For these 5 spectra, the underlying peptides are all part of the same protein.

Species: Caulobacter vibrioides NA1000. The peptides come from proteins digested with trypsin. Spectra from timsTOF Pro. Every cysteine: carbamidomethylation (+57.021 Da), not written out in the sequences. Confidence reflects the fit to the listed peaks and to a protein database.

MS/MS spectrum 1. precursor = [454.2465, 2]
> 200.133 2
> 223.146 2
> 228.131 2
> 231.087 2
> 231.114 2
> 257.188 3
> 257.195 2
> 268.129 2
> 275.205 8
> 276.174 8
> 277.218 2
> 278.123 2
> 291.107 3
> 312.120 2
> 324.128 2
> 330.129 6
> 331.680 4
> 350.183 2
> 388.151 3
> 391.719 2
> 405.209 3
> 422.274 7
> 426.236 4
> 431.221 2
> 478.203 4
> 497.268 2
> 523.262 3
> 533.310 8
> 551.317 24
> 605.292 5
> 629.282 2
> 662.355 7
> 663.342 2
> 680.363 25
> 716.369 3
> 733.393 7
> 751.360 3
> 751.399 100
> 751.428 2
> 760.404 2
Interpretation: GVAEEFKK
Probability correct: 99%
Peaks accounted for:
  275.21 y2
  422.27 y3
  551.32 y4
  680.36 y5
  751.40 y6
  228.13 b3
  257.20 y2-H2O
  533.31 y4-H2O
  662.36 y5-H2O
  663.34 y5-NH3
  331.68 y5-H2O++
  733.39 y6-H2O
  312.12 internal AEE-H2O
  330.13 internal AEE
  405.21 internal EFK

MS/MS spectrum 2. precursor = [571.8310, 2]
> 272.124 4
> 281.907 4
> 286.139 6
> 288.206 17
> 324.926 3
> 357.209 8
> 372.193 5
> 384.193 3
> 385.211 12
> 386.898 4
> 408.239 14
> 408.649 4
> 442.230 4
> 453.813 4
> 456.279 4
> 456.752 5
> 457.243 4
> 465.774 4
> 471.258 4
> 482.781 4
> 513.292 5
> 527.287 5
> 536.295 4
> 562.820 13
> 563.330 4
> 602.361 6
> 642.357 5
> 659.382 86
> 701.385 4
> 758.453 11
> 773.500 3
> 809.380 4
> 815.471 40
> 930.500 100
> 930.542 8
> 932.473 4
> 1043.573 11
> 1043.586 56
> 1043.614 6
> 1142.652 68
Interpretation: VLDGVGGKELR
Probability correct: 99%
Peaks accounted for:
  288.21 y2
  602.36 y5
  659.38 y6
  758.45 y7
  815.47 y8
  408.24 y8++
  930.50 y9
  1043.59 y10
  385.21 b4
  642.36 y6-NH3
  456.75 y9-H2O++
  457.24 y9-NH3++
  513.29 y10-H2O++
  562.82 parent-H2O++
  1142.65 parent
  272.12 internal DGV
  286.14 internal LDG

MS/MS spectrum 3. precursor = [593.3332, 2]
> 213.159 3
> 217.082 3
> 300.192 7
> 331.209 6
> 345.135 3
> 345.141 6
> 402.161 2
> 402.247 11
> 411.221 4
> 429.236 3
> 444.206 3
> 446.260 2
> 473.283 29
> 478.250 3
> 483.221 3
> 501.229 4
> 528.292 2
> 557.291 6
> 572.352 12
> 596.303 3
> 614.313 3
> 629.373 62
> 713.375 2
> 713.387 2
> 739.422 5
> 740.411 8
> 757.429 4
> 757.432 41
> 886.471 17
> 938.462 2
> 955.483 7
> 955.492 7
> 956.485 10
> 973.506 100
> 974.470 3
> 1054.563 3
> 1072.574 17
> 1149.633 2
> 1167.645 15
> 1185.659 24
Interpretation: IVSEQGVAAGVR
Probability correct: 99%
Peaks accounted for:
  331.21 y3
  402.25 y4
  473.28 y5
  572.35 y6
  629.37 y7
  757.43 y8
  886.47 y9
  973.51 y10
  1072.57 y11
  213.16 b2
  300.19 b3
  429.24 b4
  557.29 b5
  614.31 b6
  713.39 b7
  740.41 y8-NH3
  955.49 y10-H2O
  956.49 y10-NH3
  478.25 y10-H2O++
  1054.56 y11-H2O
  411.22 b4-H2O
  596.30 b6-H2O
  1185.66 parent
  217.08 internal SE
  345.14 internal SEQ
  402.16 internal SEQG
  444.21 internal VSEQ

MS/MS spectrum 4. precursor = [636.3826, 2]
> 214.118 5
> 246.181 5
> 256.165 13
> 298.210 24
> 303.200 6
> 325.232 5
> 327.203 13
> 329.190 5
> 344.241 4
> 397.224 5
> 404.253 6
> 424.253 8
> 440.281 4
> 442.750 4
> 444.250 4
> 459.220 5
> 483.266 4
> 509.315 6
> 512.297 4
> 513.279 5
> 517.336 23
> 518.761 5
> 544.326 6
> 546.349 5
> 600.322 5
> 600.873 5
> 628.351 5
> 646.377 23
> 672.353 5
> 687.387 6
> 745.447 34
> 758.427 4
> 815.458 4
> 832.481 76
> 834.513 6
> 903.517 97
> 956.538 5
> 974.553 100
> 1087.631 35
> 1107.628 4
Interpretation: ALIAASVELTGVK
Probability correct: 99%
Peaks accounted for:
  246.18 y2
  303.20 y3
  404.25 y4
  517.34 y5
  646.38 y6
  745.45 y7
  832.48 y8
  903.52 y9
  974.55 y10
  1087.63 y11
  544.33 y11++
  600.87 y12++
  298.21 b3
  440.28 b5
  815.46 y8-NH3
  956.54 y10-H2O
  509.32 b6-H2O
  1107.63 b12-H2O
  256.17 internal IAA

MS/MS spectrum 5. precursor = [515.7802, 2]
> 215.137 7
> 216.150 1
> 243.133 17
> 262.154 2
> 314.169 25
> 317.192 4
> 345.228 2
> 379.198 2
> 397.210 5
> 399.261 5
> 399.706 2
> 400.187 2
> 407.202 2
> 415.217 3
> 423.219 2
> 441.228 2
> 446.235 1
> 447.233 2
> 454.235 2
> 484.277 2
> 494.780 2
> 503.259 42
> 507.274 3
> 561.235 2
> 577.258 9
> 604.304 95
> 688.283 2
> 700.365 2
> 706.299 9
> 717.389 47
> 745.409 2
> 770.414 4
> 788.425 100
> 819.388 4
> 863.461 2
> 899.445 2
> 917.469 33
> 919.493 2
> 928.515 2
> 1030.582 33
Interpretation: IEALTGEAAR
Probability correct: 99%
Peaks accounted for:
  317.19 y3
  446.24 y4
  503.26 y5
  604.30 y6
  717.39 y7
  788.43 y8
  917.47 y9
  243.13 b2
  314.17 b3
  700.37 y7-NH3
  770.41 y8-H2O
  215.14 a2
  415.22 internal EALT

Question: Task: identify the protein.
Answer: Alanine--tRNA ligase (alaS, Q9A5C1).

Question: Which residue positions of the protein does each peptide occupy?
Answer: ALIAASVELTGVK (252-264), IVSEQGVAAGVR (689-700), IEALTGEAAR (702-711), VLDGVGGKELR (783-793), GVAEEFKK (794-801).

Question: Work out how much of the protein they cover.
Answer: 6% of the protein: 54 of 880 residues.